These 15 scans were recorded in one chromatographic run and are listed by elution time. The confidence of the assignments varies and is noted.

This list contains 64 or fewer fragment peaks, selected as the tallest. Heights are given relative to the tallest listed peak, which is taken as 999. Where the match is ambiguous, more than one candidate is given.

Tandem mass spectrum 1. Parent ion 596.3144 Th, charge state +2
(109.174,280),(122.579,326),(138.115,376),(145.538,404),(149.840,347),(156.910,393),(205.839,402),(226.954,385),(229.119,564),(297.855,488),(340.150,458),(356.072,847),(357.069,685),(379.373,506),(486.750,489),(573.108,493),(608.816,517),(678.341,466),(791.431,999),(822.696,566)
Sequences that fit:
1. IDTAIQTNTSK [90%]
Mods: none; Explained intensity: 20%; Species: Plasmodium berghei
What each peak is: 229.12 b2, 678.34 y6, 791.43 y7

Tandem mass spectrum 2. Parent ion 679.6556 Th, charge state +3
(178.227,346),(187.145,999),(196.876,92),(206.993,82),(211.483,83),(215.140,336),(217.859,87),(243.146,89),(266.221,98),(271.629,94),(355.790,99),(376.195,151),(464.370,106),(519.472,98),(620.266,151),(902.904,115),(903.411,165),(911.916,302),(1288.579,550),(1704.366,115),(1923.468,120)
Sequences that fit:
1. TIEYNKPNNETIEDSNR [90%]
Mods: none; Explained intensity: 67%; Species: Plasmodium berghei
What each peak is: 187.15 a2, 215.14 b2, 243.15 NK internal, 376.20 y3, 620.27 y5, 902.90 y15-H2O(2+), 903.41 y15-NH3(2+), 911.92 y15(2+), 1288.58 y11

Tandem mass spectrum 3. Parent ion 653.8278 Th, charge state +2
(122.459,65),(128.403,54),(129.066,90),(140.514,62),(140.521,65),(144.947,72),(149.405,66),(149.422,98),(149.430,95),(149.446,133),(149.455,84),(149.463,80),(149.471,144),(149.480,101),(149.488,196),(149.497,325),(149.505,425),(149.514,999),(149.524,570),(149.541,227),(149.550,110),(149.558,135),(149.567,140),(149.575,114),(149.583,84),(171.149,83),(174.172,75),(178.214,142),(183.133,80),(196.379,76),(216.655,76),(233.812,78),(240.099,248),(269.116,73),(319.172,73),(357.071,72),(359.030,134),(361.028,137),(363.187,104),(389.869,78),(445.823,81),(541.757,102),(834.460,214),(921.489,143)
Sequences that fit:
1. EQQSGSLTLSEK [90%]
Mods: none; Explained intensity: 11%; Species: Plasmodium berghei
What each peak is: 240.10 b2-H2O, 363.19 y3, 834.46 y8, 921.49 y9

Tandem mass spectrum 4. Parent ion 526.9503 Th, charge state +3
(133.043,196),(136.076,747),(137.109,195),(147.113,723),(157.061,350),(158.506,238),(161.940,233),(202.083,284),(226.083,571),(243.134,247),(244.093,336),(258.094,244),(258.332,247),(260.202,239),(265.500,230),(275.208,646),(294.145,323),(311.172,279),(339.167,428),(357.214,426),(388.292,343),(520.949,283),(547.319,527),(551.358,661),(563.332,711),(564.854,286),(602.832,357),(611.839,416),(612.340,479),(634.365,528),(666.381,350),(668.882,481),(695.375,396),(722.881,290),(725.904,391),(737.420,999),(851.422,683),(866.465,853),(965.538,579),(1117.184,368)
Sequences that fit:
1. ENLEKVEADYIKK [99%]
Mods: none; Explained intensity: 60%; Species: Plasmodium berghei
What each peak is: 136.08 Imm-Y, 147.11 y1, 226.08 b2-H2O, 243.13 LE internal, 244.09 b2, 275.21 y2, 339.17 b3-H2O, 357.21 EKV internal, 388.29 y3, 520.95 precursor-H2O(3+), 547.32 y9(2+), 551.36 y4, 602.83 y10-H2O(2+), 611.84 y10(2+), 612.34 y10(2+) isotope, 666.38 y5, 695.38 b6-H2O, 737.42 y6, 866.47 y7, 965.54 y8

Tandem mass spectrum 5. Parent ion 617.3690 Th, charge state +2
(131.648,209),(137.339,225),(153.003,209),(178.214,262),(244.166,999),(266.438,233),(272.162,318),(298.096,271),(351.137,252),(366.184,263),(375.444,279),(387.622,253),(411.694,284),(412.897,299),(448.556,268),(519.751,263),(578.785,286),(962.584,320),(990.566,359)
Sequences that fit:
1. SAILQNHIIPK [60%]
2. something else [40%]
What each peak is: 244.17 y2, 272.16 b3, 962.58 y8, 990.57 b9

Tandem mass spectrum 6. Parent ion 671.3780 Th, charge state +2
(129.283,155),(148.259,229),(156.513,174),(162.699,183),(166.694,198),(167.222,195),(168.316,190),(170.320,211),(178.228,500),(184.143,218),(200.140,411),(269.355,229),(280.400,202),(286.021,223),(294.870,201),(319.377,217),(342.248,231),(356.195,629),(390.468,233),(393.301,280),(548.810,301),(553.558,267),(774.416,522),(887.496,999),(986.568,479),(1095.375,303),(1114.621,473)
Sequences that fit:
1. NLQVLINDEKR [90%]
Mods: none; Explained intensity: 45%; Species: Plasmodium berghei
What each peak is: 200.14 a2, 356.20 b3, 548.81 y9-H2O(2+), 774.42 y6, 887.50 y7, 986.57 y8, 1114.62 y9

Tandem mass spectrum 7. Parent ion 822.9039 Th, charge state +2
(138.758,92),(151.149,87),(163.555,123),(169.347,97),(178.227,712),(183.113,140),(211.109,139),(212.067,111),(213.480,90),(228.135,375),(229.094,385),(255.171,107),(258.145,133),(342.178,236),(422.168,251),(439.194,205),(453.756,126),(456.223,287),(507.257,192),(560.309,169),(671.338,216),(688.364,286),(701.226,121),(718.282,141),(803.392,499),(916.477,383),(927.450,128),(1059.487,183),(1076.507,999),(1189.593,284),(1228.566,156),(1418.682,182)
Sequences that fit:
1. LNNNIC(cam)IDQGNIEK [99%]
Mods: carbamidomethylation on C6; Explained intensity: 63%; Species: Plasmodium berghei
What each peak is: 211.11 b2-NH3, 228.14 b2, 229.09 NN internal, 258.15 y2-H2O, 342.18 b3, 439.19 b4-NH3, 456.22 b4, 560.31 y5, 671.34 y6-NH3, 688.36 y6, 803.39 y7, 916.48 y8, 1059.49 y9-NH3, 1076.51 y9, 1189.59 y10

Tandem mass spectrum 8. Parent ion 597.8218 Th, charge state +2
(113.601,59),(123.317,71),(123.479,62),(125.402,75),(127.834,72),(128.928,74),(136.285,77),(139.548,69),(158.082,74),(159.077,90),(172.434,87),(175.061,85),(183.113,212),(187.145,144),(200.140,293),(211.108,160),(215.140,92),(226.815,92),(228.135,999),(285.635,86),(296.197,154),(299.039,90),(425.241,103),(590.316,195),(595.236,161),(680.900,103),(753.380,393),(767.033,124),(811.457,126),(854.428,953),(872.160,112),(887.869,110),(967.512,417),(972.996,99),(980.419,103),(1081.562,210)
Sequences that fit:
1. INITYSENIK [99%]
Mods: none; Explained intensity: 62%; Species: Plasmodium berghei
What each peak is: 187.15 IT-CO internal, 200.14 a2, 211.11 b2-NH3, 215.14 IT internal, 228.14 b2, 425.24 b4-NH3, 590.32 y5, 753.38 y6, 854.43 y7, 967.51 y8, 1081.56 y9

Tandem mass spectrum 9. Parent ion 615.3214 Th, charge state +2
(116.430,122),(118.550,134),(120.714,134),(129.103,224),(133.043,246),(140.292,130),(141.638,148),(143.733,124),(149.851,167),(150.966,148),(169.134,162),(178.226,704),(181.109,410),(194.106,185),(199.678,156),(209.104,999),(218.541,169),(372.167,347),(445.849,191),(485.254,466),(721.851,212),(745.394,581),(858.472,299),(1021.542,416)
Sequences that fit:
1. HAYLPVC(cam)IEK [90%]
Mods: carbamidomethylation on C7; Explained intensity: 58%; Species: Plasmodium berghei
What each peak is: 129.10 y1-H2O, 133.04 Imm-C(cam), 181.11 a2, 209.10 b2, 372.17 b3, 485.25 b4, 745.39 y6, 858.47 y7, 1021.54 y8

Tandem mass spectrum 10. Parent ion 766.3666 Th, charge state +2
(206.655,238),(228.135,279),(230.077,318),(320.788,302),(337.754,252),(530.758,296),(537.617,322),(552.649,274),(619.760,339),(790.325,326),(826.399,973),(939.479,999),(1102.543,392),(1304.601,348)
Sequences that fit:
1. INDSYISSNDYIK [90%]
Mods: none; Explained intensity: 58%; Species: Plasmodium berghei
What each peak is: 228.14 b2, 230.08 ND internal, 826.40 y7, 939.48 y8, 1102.54 y9, 1304.60 y11

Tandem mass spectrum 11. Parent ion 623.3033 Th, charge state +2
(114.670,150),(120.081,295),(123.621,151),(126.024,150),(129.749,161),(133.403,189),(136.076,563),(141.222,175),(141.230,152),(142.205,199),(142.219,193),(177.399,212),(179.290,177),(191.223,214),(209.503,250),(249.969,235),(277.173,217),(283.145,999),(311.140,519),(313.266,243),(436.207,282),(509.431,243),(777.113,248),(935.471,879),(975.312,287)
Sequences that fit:
1. YFVSDVVDSSK [60%]
2. something else [40%]
What each peak is: 120.08 Imm-F, 136.08 Imm-Y, 283.15 a2, 311.14 b2, 436.21 y4, 935.47 y9

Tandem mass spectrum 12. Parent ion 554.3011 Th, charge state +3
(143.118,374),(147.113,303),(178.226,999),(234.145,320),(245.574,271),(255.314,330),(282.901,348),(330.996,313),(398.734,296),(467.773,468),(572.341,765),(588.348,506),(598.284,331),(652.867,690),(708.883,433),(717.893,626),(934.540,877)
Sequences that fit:
1. GGIEEAGIFSKPIQSK [90%]
Mods: none; Explained intensity: 53%; Species: Plasmodium berghei
What each peak is: 147.11 y1, 234.15 y2, 467.77 y8(2+), 572.34 y5, 588.35 y11(2+), 652.87 y12(2+), 708.88 y13-NH3(2+), 934.54 y8

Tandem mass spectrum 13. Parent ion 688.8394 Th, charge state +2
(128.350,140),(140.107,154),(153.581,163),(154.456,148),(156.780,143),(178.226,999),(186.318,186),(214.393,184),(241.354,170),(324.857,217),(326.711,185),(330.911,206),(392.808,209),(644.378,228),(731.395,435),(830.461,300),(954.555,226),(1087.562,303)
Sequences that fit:
1. ASMEQVIELNDK [90%]
Mods: none; Explained intensity: 23%; Species: Plasmodium berghei
What each peak is: 731.40 y6, 830.46 y7, 1087.56 y9

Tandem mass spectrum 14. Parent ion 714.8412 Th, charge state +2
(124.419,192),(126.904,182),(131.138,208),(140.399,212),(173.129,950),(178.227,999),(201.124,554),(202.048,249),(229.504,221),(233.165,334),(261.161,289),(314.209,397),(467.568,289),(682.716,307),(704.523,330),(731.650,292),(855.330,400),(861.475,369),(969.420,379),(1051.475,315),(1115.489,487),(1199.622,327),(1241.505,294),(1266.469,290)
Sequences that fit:
1. SIIFIDDM(ox)SM(ox)PK [90%]
Mods: oxidation on M8 and oxidation on M10; Explained intensity: 35%; Species: Plasmodium berghei
What each peak is: 173.13 a2, 201.12 b2, 314.21 b3, 855.33 y7, 1051.48 y9-CH4SO, 1115.49 y9

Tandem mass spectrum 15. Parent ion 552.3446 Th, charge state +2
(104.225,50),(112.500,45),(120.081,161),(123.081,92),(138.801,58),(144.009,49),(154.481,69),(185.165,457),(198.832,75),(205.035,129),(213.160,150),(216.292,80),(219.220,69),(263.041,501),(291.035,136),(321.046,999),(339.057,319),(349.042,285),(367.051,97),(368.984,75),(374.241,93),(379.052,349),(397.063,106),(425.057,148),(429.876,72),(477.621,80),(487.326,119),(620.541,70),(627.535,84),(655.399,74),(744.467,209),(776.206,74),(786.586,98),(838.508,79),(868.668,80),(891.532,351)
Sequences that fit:
1. VLFGSLLINK [90%]
Mods: none; Explained intensity: 26%; Species: Plasmodium berghei
What each peak is: 120.08 Imm-F, 185.17 a2, 213.16 b2, 374.24 y3, 487.33 y4, 744.47 y7, 891.53 y8

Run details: Sample organism: Plasmodium berghei ANKA. The study examines how the cGMP-dependent protein kinase PKG controls calcium signals in malaria parasites through its partner protein ICM1. Phosphoproteomic analysis in Plasmodium berghei gametocytes maps a densely phosphorylated ICM1 region whose phosphorylation depends on PKG activity. The sample: strain: ANKA. The peptides result from digestion with trypsin. Data were collected on Orbitrap Fusion Lumos.